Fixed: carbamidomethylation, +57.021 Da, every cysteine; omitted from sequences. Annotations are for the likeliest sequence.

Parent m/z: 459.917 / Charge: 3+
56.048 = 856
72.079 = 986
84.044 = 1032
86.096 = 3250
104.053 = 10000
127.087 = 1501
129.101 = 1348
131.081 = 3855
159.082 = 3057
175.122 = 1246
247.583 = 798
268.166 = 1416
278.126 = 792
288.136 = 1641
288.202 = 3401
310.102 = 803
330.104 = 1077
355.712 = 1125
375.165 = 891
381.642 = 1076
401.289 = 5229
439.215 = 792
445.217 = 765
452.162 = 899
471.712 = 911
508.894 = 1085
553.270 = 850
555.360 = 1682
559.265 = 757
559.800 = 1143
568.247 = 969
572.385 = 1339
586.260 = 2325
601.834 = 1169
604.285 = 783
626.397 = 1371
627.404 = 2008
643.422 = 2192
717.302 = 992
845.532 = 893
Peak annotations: 175.122 is y(1); 288.202 is y(2); 401.289 is y(3); 572.385 is y(4); 643.422 is y(5); 559.800 is y(9)++; 555.360 is y(4)-NH3; 626.397 is y(5)-NH3; 586.260 is b(6)-H2O; 717.302 is b(7)-H2O; 131.081 is a(2); 375.165 is int(TWS); 86.096 is Imm-L/I; 104.053 is Imm-M
First choice: SATWSAMAK(carb)ILR (high)
PTMs: carbamylation on K9
Chemical formula: C60H100N18O17S
Theoretical neutral mass: 1376.7235 Da
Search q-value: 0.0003
Residues the ladder does not order: S1-T3, W4-M7

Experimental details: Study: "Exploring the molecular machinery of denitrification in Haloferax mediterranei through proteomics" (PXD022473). The sample is from Haloferax mediterranei ATCC 33500. Sample details: strain: R-4 (ATCC 33500); material: membrane fraction (detergent micelles); genotype: wild type; treatment: anaerobic with 50 mM nitrate (denitrifying); time: 6 days anaerobic incubation; medium: 20% salt water with 0.5% yeast extract; extract: Triton X-100 solubilised membrane proteins; method: reversed-phase peptide LC, positive ESI QTOF, Auto MS/MS. The protease used was trypsin. Precursor fragmentation: CID.